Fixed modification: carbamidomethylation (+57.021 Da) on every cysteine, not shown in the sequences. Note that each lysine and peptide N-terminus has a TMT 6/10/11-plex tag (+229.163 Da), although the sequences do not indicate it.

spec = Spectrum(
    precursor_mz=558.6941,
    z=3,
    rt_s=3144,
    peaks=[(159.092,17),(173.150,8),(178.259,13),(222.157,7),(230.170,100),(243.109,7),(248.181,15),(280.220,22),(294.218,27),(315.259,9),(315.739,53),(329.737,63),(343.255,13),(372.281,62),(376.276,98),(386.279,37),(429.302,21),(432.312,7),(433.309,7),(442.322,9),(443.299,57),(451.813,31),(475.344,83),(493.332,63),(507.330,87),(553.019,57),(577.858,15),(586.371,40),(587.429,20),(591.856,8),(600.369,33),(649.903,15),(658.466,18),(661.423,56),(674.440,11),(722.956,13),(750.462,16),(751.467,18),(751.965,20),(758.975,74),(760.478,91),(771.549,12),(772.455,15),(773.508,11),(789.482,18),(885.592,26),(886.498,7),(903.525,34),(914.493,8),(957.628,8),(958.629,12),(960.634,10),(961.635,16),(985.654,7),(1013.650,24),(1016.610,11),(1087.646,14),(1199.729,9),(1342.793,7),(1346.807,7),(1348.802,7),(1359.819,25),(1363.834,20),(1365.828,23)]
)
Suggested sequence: KAINQWVK
Match probability: 99%
Other candidates: none
Modifications: only the fixed ones
Chemical formula: C70[13C]12H135N16[15N]3O17
Theoretical neutral mass: 1673.0597 Da
Intensity explained: 55%
Backbone bonds with an ion: 7 of 7
Protein's organism: Cricetulus griseus
Neutral mass: 1673.060 Da
Order taken from the database: none
Ions assigned:
imm W 159.09
tag ion 230.17
internal NQ 243.11
b1++ 294.22
b2++ 329.74
y1 376.28
b3++ 386.28
b4++ 443.30
y2 475.34
b5++ 507.33
parent-NH3+++ 553.02
b1 587.43
b6-NH3++ 591.86
b6++ 600.37
b7++ 649.90
b2 658.47
y3 661.42
b3 771.55
y4-NH3 772.46
y4 789.48
b4 885.59
y5-NH3 886.50
y5 903.53
a5 985.65
b5 1013.65
y6 1016.61
y7 1087.65
b6 1199.73

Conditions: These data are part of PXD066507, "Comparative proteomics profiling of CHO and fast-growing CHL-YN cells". Species of origin: Cricetulus griseus. Sample details: tmt channels: CHO-K1-IgG cells, CHL-YN-IgG cells, lung tissue (triplicates); fraction: 23. Digestion was done with trypsin. Fragmentation by HCD; spectra measured on Orbitrap Fusion Lumos.